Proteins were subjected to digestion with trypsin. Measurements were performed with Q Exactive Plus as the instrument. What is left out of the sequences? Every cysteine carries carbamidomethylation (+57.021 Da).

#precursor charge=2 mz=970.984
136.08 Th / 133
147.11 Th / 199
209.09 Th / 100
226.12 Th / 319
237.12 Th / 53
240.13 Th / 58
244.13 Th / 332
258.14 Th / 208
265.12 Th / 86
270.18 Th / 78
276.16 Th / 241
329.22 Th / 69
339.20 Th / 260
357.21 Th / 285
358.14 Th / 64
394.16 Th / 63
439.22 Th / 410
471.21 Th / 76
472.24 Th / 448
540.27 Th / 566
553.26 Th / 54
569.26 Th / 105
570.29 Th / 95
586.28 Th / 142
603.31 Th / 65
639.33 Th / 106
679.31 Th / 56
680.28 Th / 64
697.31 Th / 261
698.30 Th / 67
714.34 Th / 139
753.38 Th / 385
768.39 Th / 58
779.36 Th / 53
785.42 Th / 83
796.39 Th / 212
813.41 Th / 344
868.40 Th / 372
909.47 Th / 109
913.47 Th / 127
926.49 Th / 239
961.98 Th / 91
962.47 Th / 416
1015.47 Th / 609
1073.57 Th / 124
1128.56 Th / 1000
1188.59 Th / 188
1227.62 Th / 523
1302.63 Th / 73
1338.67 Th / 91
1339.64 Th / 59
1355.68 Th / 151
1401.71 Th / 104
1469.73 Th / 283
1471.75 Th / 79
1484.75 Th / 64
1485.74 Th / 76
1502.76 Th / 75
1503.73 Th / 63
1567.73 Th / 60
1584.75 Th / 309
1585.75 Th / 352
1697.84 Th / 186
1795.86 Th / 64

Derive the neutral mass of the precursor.
In daltons, 1939.953, from (m/z − 1.00728) × 2.

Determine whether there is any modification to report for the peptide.
No, there is none to report.

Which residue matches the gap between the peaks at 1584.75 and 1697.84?
Observed 113.09, residue mass 113.08, matched to leucine or isoleucine (L/I).

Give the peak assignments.
Y immonium = 136.08 | y1 = 147.11 | b2-H2O = 226.12 | int(TY-CO) = 237.12 | b2 = 244.13 | y2-H2O = 258.14 | int(TY) = 265.12 | y2 = 276.16 | a3 = 329.22 | b3-H2O = 339.20 | b3 = 357.21 | int(DNQ) = 358.14 | int(TYE) = 394.16 | y3 = 439.22 | b4 = 472.24 | y4 = 540.27 | b5-NH3 = 569.26 | b5 = 586.28 | y5 = 639.33 | b6-NH3 = 697.31 | b6 = 714.34 | y6 = 753.38 | a7 = 785.42 | b7-NH3 = 796.39 | b7 = 813.41 | y7 = 868.40 | b8-NH3 = 909.47 | y15^2 = 913.47 | b8 = 926.49 | precursor-H2O^2 = 961.98 | precursor-NH3^2 = 962.47 | y8 = 1015.47 | b9 = 1073.57 | y9 = 1128.56 | b10 = 1188.59 | y10 = 1227.62 | b11 = 1302.63 | y11-NH3 = 1338.67 | y11 = 1355.68 | b12 = 1401.71 | y12 = 1469.73 | y13-NH3 = 1567.73 | y13 = 1584.75 | y13 M+1 = 1585.75 | y14 = 1697.84

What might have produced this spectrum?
{"DKLDNQVLFDNVTYEK": 0.99}

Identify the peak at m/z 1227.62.
Ion: y10. m/z: 1227.62. Corresponds to the last 10 residues (VLFDNVTYEK), charge 1+.

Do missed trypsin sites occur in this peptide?
1 missed, following K2.

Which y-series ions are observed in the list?
y1, y2, y3, y4, y5, y6, y7, y8, y9, y10, y11, y12, y13, y14 and y15.